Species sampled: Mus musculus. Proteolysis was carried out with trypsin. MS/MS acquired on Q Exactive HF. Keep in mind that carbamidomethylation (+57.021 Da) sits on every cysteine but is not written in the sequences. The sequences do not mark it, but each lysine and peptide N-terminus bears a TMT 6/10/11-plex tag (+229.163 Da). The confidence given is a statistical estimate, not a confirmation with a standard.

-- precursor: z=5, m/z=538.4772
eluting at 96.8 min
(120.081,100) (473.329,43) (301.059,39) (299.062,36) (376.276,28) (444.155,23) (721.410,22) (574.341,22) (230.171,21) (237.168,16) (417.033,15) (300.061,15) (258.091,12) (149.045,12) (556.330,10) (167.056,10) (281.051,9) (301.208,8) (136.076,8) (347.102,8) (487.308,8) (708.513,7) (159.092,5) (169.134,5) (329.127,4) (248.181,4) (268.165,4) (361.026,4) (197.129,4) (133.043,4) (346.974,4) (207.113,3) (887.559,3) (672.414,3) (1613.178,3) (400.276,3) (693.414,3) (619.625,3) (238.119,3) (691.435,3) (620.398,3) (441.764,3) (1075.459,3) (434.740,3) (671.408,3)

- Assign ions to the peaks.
  120.08: F immonium, 133.04: C(cam) immonium, 169.13: internal-VP-28, 197.13: internal-VP, 230.17: whole tag, 237.17: y2^2, 258.09: internal-PC, 268.17: internal-PVA, 301.21: b1, 329.13: internal-PCA, 347.10: internal-CAD, 376.28: y1, 400.28: b2, 444.16: internal-PCAD, 473.33: y2, 487.31: b3, 556.33: b4-18, 574.34: b4, 620.40: y3, 691.44: y4, 693.41: a5, 721.41: b5, 887.56: y6

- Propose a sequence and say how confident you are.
  AVSSFFSGSCVPCADPVAFPK - 0.99